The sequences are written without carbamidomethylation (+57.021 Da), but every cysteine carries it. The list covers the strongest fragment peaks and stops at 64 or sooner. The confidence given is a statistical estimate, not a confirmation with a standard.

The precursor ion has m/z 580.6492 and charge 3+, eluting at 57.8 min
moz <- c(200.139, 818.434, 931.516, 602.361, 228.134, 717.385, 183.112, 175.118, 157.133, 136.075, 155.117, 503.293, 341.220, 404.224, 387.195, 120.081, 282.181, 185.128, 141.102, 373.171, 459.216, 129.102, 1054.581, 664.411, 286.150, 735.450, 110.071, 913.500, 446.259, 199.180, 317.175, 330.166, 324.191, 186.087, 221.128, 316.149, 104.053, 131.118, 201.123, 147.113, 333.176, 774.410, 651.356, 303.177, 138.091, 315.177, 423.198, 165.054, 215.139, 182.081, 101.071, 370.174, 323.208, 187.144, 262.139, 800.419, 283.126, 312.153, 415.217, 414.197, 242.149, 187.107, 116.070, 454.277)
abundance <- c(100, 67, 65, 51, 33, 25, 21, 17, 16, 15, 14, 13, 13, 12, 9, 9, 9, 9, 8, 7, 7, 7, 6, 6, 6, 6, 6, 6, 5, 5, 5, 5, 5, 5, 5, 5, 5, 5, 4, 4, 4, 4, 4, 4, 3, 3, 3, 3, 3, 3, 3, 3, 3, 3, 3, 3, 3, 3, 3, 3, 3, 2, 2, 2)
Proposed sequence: LQTFAEDTVAPLLGHK
Match probability: 90%
Mods: none
Backbone bonds with an ion: 5 of 15
Source protein: EF-hand domain-containing protein (HMPREF9195_01865, A0AA87NL08)
Position in protein: 301-316
Matched peaks: 147.113 [y1 +K]; 454.277 [y4 +LGH]; 664.411 [y6 +PL]; 735.450 [y7 +A]; 242.149 [b2 +LQ]; 129.102 [y1-H2O]; 101.071 [immonium Q]; 110.071 [immonium H]; 120.081 [immonium F]

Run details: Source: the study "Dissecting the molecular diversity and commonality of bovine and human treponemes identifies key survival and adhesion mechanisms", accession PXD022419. Sample conditions: material: cell pellet. enzyme=trypsin. Mass spectrometer: Q Exactive.